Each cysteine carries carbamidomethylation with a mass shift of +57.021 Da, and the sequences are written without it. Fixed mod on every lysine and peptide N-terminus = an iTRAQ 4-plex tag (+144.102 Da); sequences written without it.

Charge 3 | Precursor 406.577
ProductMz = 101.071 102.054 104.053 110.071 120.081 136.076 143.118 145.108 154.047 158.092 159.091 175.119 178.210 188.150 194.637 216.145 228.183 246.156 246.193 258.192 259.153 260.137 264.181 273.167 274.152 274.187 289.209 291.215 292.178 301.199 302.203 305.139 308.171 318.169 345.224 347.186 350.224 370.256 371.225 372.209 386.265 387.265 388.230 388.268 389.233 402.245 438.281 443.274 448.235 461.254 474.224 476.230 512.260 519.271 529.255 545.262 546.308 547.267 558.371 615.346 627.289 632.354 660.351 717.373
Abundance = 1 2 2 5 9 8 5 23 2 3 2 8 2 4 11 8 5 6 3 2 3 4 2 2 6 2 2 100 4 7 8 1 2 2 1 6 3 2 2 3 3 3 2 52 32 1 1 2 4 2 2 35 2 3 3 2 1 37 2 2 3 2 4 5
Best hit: AMEAIGLPK
Confidence in the match: 99%
Formula: C49[13C]6H96N12[15N]2O14S
Theoretical neutral mass: 1216.7093 Da
Matched intensity: 64%
Cleavages seen: 8 of 8
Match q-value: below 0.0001
Protein's organism: Mus musculus
Order taken from the database: none
Peak labels: 291.22 is y1, 388.27 is y2, 547.27 is b4, 476.23 is b3, 145.11 is whole tag, 194.64 is y2 2+, 216.15 is b1, 347.19 is b2, 717.37 is b6, 188.15 is a1, 448.24 is a3, 660.35 is b5, 529.26 is b4-H2O, 519.27 is a4, 370.26 is y2-H2O, 558.37 is y4, 274.19 is y1-NH3, 102.05 is immonium E, 632.35 is a5, 104.05 is immonium M

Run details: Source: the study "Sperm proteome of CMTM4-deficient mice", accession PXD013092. Sample: Mus musculus. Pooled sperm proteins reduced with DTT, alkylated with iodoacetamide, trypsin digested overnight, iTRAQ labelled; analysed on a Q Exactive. Recorded for this sample: material: sperm; itraq mix: Cmtm4 knockout and wild type. The protein sample was treated with trypsin for digestion. Mass spectrometer used: Q Exactive.